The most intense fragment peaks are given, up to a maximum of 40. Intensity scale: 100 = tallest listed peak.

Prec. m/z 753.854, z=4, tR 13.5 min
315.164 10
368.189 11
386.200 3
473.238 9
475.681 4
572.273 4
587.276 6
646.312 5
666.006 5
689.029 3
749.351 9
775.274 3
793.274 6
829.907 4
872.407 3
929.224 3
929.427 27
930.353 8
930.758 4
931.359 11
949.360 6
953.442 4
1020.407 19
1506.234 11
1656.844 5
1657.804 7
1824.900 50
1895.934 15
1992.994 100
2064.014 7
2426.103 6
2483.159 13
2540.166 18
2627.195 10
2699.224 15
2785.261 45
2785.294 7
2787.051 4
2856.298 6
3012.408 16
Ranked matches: {"[Carbamidomethyl]-VASASGGSC[Carbamidomethyl]DAPAPAPFNHRPGSHLDSHR": "40%"}
Measured neutral mass: 3011.387 Da
Identified fragments:
b3 315.164
b4-H2O 368.189
b4 386.200
b5 473.238
b7 587.276
precursor-H2O 4+ 749.351
b10-H2O 931.359
b10 949.360
b11 1020.407
y16 1824.900
y17 1895.934
y18 1992.994
y19 2064.014
y22 2426.103
y23 2483.159
y24 2540.166
y25 2627.195
y27 2785.261
y28 2856.298

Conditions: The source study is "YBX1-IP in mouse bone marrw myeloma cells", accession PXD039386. The sample was sourced from Mus musculus. Sample conditions: material: bone marrow myeloma cells; treatment: immunoprecipitation with anti-YBX1 antibody; extract: YBX1 immunoprecipitate, in-gel trypsin digest. The protease here was trypsin. Spectra from Q Exactive HF, fragmentation method CID.